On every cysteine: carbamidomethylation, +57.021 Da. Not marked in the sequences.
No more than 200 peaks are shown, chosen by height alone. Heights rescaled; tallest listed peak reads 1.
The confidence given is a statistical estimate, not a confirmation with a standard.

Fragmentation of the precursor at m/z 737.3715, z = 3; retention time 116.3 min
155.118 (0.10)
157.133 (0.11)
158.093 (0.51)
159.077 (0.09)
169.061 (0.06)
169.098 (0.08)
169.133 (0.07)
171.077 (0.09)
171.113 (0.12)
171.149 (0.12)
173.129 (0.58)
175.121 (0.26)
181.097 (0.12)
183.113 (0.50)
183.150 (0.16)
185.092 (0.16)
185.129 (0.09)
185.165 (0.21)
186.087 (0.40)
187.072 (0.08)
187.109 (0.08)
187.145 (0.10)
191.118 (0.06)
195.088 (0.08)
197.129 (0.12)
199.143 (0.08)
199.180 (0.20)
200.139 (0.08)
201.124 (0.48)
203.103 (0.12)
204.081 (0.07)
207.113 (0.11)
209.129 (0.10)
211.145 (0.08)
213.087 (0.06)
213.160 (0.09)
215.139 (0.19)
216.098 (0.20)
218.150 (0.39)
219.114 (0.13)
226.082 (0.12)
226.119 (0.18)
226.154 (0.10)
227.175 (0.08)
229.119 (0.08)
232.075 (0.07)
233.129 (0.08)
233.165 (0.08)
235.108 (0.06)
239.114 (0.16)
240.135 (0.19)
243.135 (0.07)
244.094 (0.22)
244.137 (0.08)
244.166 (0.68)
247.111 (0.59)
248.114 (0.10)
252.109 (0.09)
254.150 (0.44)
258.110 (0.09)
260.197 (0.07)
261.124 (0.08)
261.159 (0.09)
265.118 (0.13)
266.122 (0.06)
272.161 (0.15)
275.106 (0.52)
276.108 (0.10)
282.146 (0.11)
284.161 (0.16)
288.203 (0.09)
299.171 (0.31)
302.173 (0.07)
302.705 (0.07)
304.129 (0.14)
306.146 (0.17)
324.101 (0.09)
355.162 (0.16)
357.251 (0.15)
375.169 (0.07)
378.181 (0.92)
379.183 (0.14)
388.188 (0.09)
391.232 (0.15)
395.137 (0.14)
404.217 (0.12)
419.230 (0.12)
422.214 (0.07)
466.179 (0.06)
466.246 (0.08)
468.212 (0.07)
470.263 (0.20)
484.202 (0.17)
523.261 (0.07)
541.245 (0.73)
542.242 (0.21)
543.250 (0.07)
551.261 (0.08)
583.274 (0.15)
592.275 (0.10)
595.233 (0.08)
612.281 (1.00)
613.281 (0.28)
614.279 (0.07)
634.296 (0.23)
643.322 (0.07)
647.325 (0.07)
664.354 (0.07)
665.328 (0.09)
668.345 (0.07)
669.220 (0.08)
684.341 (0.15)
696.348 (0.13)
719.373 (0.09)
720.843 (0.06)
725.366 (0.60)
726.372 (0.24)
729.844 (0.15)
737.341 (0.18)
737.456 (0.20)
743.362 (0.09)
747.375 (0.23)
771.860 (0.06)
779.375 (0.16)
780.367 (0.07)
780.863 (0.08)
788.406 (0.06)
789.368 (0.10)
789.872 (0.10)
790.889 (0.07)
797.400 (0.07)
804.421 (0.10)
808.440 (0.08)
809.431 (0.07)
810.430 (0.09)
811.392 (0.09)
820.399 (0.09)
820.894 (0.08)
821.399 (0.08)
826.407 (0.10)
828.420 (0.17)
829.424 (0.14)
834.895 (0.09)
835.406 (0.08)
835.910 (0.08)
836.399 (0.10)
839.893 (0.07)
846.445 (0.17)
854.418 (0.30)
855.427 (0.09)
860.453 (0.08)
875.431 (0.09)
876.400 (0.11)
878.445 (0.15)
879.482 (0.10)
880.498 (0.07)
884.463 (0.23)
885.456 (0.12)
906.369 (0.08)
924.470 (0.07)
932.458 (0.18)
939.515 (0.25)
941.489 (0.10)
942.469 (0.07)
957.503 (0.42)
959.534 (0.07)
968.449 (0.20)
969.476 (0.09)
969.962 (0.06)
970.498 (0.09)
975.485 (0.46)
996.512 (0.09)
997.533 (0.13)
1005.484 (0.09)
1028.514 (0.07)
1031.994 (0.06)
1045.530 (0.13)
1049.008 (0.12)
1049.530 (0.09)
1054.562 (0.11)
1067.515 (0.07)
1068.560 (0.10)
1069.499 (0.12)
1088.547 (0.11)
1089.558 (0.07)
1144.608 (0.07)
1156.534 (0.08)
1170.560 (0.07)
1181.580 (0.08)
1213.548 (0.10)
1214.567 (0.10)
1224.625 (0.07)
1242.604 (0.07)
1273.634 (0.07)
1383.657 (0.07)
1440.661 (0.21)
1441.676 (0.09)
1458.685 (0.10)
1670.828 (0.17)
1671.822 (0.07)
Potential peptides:
1. LSAFLTHGGLGSTNELAYCAK: 99%
PTMs: only the fixed ones
Calculated monoisotopic mass: 2209.0838 Da
Mass error: +4.0 ppm
Bonds covered: 18 of 20
Protein match: UDP-glucuronosyltransferase (ugt-26, H2KYQ0)
Location: 372-392
Organism: Caenorhabditis elegans
Residues whose order the peaks leave open: N14-E15, A20-K21
Peak identities: y2 (218.15) | y3 (378.18) | y4 (541.25) | y5 (612.28) | y6 (725.37) | y8 (968.45) | y9 (1069.50) | y10 (1156.53) | y11 (1213.55) | y13 (1383.66) | y14²⁺ (720.84) | y15²⁺ (789.37) | y16²⁺ (839.89) | y18²⁺ (969.96) | y19²⁺ (1005.48) | y20²⁺ (1049.01) | b2 (201.12) | b3 (272.16) | b4 (419.23) | b9 (884.46) | b11 (1054.56) | b15²⁺ (743.36) | y2-H2O (200.14) | y7-H2O (836.40) | y15-H2O²⁺ (780.37) | y15-NH3²⁺ (780.86) | b2-H2O (183.11) | b3-H2O (254.15) | b8-H2O (809.43) | b13-H2O (1224.63) | a2 (173.13) | a3 (244.17) | a4 (391.23) | HGG internal (252.11) | SAF internal (306.15) | AYC internal (395.14) | AYCA internal (466.18) | y3+i (379.18) | y5+i (613.28) | y5+2i (614.28) | y6+i (726.37) | y15²⁺+i (789.87)

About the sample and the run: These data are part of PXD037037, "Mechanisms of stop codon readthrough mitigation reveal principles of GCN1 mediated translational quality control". Organisms in this study: Caenorhabditis elegans and Homo sapiens. Cleavage enzyme: trypsin. The spectra come from Q Exactive HF, and fragmentation was by HCD.